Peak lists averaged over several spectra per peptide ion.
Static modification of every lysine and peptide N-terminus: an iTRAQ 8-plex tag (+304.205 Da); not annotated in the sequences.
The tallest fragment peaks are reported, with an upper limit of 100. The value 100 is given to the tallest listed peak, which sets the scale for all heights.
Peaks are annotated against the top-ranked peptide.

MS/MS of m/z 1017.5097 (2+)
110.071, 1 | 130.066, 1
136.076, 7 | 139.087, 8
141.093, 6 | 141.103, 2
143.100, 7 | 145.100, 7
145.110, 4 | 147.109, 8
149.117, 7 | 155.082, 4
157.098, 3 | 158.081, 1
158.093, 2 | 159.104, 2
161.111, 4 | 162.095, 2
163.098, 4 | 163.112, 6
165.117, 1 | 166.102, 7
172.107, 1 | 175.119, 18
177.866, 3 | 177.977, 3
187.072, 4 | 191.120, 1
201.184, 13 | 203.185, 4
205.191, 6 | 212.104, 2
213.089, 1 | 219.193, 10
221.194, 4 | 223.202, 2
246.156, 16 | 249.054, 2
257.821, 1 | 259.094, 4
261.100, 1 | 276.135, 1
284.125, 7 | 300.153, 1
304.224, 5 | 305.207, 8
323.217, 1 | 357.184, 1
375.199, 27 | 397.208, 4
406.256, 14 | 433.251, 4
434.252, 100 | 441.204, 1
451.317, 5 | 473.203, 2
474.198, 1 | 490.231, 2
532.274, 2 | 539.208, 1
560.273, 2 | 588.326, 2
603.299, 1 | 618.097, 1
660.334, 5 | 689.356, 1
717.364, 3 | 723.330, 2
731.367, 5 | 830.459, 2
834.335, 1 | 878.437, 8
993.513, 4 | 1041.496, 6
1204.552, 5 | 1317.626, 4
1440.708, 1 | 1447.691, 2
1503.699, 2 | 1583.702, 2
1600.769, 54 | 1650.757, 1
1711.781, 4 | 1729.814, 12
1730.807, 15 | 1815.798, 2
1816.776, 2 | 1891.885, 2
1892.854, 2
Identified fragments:
m/z 175.119: y1
m/z 246.156: y2
m/z 375.199: y3
m/z 490.231: y4
m/z 603.299: y5
m/z 660.334: y6
m/z 731.367: y7
m/z 878.437: y8
m/z 1041.496: y9
m/z 1204.552: y10
m/z 1317.626: y11
m/z 1503.699: y13
m/z 1600.769: y14
m/z 434.252: b1
m/z 588.326: b3
m/z 717.364: b4
m/z 830.459: b5
m/z 993.513: b6
m/z 158.093: y1-NH3
m/z 357.184: y3-H2O
m/z 473.203: y4-NH3
m/z 1583.702: y14-NH3
m/z 406.256: a1
m/z 155.082: int(PG)
m/z 187.072: int(GE)
m/z 276.135: int(FAG)
m/z 284.125: int(PGE)
m/z 300.153: int(GEL)
m/z 397.208: int(PGEL)
m/z 474.198: int(YYF)
m/z 560.273: int(PGELY)
m/z 723.330: int(PGELYY)
m/z 136.076: Y immonium
m/z 305.207: cleaved tag
Likeliest peptide: EPGELYYFAGIDEAR (confidence 99%)
Modified residues: only the fixed ones
Elemental formula: C86[13C]7H136N21[15N]O29
Calculated monoisotopic mass: 2033.0049 Da
Matched intensity: 61%
Backbone bonds with an ion: 14 of 14
Protein's organism: Escherichia coli
Order taken from the database: none

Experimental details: The analysed material came from Escherichia coli. Method used for fragmentation: HCD.